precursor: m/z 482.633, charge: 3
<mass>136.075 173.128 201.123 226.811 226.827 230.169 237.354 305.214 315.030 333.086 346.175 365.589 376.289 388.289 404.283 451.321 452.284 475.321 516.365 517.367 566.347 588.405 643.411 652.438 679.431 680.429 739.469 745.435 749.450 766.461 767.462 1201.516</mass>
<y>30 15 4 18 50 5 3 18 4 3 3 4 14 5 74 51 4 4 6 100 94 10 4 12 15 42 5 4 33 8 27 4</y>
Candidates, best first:
  [TMTpro]-VLYSLDK[TMTpro]: 99%
Theoretical neutral mass: 1444.8787 Da; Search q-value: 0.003; Protein: D-alanyl-D-alanine carboxypeptidase (Bd3459, Q6MHT0); Location: 313-319; Taxon: Bdellovibrio bacteriovorus; Precursor neutral mass: 1444.877 Da; Residues the ladder does not order: none
Peaks accounted for: 451.321 y1 | 566.347 y2 | 679.431 y3 | 766.461 y4 | 404.283 b1 | 517.367 b2 | 680.429 b3 | 767.462 b4 | 749.450 b4-H2O | 376.289 a1 | 652.438 a3 | 739.469 a4 | 173.128 internal SL-CO | 201.123 internal SL | 136.075 Y immonium | 305.214 intact tag

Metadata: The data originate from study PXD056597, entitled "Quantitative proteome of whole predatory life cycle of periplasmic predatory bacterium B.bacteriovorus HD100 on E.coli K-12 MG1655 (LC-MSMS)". Organism: Bdellovibrio bacteriovorus HD100. Sample conditions: strain: HD100 and K-12 MG1655; material: cell pellet; genotype: wild type; medium: Ca/HEPES buffer. For digestion, trypsin was used. Measurements were performed with Orbitrap Fusion Lumos as the instrument.